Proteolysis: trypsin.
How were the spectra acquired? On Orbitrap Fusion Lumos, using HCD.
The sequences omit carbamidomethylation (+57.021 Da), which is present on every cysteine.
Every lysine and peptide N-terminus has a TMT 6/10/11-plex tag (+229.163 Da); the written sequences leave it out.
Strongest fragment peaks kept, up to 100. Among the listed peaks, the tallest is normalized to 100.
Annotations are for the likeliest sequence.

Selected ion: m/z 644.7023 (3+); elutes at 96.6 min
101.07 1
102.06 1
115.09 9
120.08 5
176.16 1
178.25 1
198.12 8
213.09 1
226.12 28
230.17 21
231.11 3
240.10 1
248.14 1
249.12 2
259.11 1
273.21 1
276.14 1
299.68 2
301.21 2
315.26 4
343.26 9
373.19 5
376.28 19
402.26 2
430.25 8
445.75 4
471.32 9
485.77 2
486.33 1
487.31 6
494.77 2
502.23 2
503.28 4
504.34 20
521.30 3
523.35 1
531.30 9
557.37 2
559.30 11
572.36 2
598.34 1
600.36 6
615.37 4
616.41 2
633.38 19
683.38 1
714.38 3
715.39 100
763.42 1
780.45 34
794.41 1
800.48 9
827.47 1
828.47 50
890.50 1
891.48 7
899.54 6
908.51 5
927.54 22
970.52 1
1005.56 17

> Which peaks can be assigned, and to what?
376.28 -> y1 +K | 504.34 -> y2 +Q | 633.38 -> y3 +E | 780.45 -> y4 +F | 908.51 -> y5 +Q | 1005.56 -> y6 +P | 503.28 -> y6++ | 343.26 -> b1 +I | 471.32 -> b2 +Q | 600.36 -> b3 +E | 715.39 -> b4 +D | 828.47 -> b5 +L | 927.54 -> b6 +V | 486.33 -> y2-H2O | 487.31 -> y2-NH3 | 615.37 -> y3-H2O | 763.42 -> y4-NH3 | 890.50 -> y5-H2O | 891.48 -> y5-NH3 | 445.75 -> y5-H2O++ | 494.77 -> y6-NH3++ | 315.26 -> a1 | 572.36 -> a3 | 800.48 -> a5 | 899.54 -> a6 | 198.12 -> internal-PQ-CO | 226.12 -> internal-PQ | 248.14 -> internal-QF-CO | 276.14 -> internal-QF | 373.19 -> internal-PQF | 502.23 -> internal-PQFE | 101.07 -> immonium Q | 102.06 -> immonium E | 120.08 -> immonium F | 230.17 -> tag ion

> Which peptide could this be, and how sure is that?
1) IQEDLVPQFEQK, probability 0.99

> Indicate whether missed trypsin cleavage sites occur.
The peptide contains none.

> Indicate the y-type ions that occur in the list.
y1, y2, y3, y4, y5 and y6.

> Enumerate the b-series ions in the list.
b1, b2, b3, b4, b5 and b6.